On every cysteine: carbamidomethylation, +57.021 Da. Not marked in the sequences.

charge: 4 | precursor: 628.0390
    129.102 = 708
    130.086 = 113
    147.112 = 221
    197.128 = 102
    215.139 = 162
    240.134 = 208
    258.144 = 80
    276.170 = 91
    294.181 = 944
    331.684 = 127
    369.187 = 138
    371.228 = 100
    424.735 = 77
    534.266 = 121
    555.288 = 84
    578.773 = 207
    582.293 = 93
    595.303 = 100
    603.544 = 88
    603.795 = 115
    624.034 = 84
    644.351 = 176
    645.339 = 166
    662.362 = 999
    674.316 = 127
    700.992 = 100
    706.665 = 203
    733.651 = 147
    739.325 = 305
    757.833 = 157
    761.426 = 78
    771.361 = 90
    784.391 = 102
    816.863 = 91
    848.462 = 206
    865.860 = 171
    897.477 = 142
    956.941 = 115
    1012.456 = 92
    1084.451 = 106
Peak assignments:
- y1, 147.112
- y2, 294.181
- y5, 662.362
- y5++, 331.684
- y6, 761.426
- y7, 848.462
- y7++, 424.735
- b2, 258.144
- b3, 371.228
- b7, 784.391
- b8, 897.477
- b10++, 582.293
- b19+++, 739.325
- y1-H2O, 129.102
- y1-NH3, 130.086
- y2-H2O, 276.170
- y5-H2O, 644.351
- y5-NH3, 645.339
- y17-H3PO4++, 956.941
- b2-H2O, 240.134
- b12-H3PO4++, 674.316
- b15-H2O++, 865.860
- parent-H3PO4++++, 603.544
- VP internal, 197.128
- PRD internal, 369.187
- parent-H3PO4++++ iso1, 603.795
Candidate sequences:
1) KEIQNGNLHES(ph)DSESVPRDFK [moderate, 80%]
2) KEIQNGNLHESDS(ph)ESVPRDFK [very weak, 15%]
Localization is not certain.
Source protein: Kinectin (KTN1, Q86UP2); Species: Homo sapiens; Measured neutral mass: 2508.127 Da

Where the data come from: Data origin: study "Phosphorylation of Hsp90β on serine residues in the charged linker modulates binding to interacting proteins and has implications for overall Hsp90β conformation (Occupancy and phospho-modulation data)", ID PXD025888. organism=Homo sapiens. Data were collected on Orbitrap Fusion.